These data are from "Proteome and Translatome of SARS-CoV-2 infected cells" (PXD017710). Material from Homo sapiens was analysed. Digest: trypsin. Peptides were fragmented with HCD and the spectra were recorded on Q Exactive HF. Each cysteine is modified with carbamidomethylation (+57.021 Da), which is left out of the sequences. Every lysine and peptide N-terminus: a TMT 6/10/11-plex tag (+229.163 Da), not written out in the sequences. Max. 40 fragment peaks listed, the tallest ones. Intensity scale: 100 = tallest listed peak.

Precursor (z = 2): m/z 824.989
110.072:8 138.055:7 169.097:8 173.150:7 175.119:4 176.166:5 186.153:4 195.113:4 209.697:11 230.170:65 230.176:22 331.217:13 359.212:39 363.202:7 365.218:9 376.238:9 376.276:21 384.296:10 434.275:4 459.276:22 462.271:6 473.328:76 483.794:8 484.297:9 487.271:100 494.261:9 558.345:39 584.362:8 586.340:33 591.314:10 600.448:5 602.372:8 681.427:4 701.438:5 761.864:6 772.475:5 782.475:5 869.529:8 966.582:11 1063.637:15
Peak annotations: 376.276 (y1); 473.328 (y2); 602.372 (y3); 701.438 (y4); 772.475 (y5); 869.529 (y6); 966.582 (y7); 483.794 (y7++); 1063.637 (y8); 359.212 (b1); 487.271 (b2); 586.340 (b3); 584.362 (y3-H2O); 331.217 (a1); 459.276 (a2); 558.345 (a3); 169.097 (internal PA); 195.113 (internal PP); 363.202 (internal PPPA); 365.218 (internal PPAV); 462.271 (internal PPPAV); 494.261 (internal PPAVE); 591.314 (internal PPPAVE); 230.170 (intact tag); 484.297 (y7++ isotope)
Sequences that fit:
* EQVPPPAVEPK (secure)
Mods: only the fixed ones | Chemical formula: C70[13C]8H127N15[15N]2O21 | Precursor neutral mass: 1647.963 Da